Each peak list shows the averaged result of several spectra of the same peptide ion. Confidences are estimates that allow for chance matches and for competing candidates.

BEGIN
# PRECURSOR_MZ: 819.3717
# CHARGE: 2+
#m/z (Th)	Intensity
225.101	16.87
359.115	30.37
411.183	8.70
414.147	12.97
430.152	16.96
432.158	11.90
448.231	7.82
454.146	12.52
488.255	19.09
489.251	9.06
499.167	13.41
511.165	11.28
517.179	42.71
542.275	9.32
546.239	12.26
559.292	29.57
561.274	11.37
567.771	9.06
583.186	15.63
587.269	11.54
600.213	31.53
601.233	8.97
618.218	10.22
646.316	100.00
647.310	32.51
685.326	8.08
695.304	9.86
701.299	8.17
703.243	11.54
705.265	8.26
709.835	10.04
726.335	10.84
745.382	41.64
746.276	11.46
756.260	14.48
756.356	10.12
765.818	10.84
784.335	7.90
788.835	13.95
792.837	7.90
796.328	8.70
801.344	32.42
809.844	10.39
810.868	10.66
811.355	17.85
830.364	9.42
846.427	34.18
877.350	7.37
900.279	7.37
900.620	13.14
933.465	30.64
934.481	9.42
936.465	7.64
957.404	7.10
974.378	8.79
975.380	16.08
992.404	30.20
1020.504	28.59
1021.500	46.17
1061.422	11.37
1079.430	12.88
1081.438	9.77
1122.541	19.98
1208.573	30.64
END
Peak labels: 646.316: y6, 517.179: b6, 745.382: y7, 846.427: y8, 647.310: y6 13C, 600.213: b7-H2O, 933.465: y9, 1208.573: y12, 359.115: b4, 992.404: b11, 559.292: y5, 1020.504: y10, 488.255: y4, 811.355: p-NH3(2+) 13C, 430.152: b5, 499.167: b6-H2O, 1079.430: b12, 561.274: y11(2+), 1061.422: b12-H2O, 726.335: y15(2+), 810.868: p-NH3(2+), 618.218: b7, 934.481: y9 13C, 542.275: y5-NH3, 489.251: y4 13C, 974.378: b11-H2O, 705.265: b8
Putative peptide: ADGDASTSSTVSAANQR, probability 99%
Formula: C62H104N22O30; Matched intensity: 58%

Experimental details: Biological source: Zea mays. Tandem mass spectra were obtained by CID.